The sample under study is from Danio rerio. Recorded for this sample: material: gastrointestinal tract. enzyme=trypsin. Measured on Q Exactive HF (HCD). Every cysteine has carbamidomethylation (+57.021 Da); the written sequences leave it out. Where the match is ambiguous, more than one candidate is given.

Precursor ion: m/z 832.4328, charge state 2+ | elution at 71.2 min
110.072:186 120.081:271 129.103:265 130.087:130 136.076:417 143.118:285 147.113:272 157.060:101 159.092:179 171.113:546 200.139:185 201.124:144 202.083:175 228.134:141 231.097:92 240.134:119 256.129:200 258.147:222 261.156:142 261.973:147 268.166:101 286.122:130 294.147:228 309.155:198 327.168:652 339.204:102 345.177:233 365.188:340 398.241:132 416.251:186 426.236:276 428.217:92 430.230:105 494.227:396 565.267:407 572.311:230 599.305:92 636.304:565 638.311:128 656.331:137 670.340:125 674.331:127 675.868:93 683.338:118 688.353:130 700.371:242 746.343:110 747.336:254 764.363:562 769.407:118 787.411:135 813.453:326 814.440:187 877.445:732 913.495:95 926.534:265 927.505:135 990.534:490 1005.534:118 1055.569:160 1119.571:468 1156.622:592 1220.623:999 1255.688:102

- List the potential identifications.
  1. VASSVTELIQAAEAM(ox)K	99%

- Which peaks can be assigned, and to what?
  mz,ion
129.103,y1-H2O
130.087,y1-NH3
143.118,a2
147.113,y1
171.113,b2
201.124,VT internal
231.097,TE internal
240.134,b3-H2O
258.147,b3
294.147,y2
327.168,b4-H2O
345.177,b4
365.188,y3
426.236,b5-H2O
430.230,y4-CH4SO
494.227,y4
565.267,y5
636.304,y6
656.331,b7-H2O
674.331,b7
746.343,y7-H2O
747.336,y7-NH3
764.363,y7
769.407,b8-H2O
787.411,b8
813.453,y8-CH4SO
877.445,y8
926.534,y9-CH4SO
990.534,y9
1055.569,y10-CH4SO
1119.571,y10
1156.622,y11-CH4SO
1220.623,y11
1255.688,y12-CH4SO

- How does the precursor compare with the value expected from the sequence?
  By calculation the m/z is 832.4322, which means an error of +0.7 ppm.

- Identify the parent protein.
  Talin-1 isoform X1 (tln1, A0A8M2B1K5), residues 2293 to 2308.

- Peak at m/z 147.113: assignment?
  The peak at m/z 147.113 comes from y1, that is, the last residue (K), charge 1+.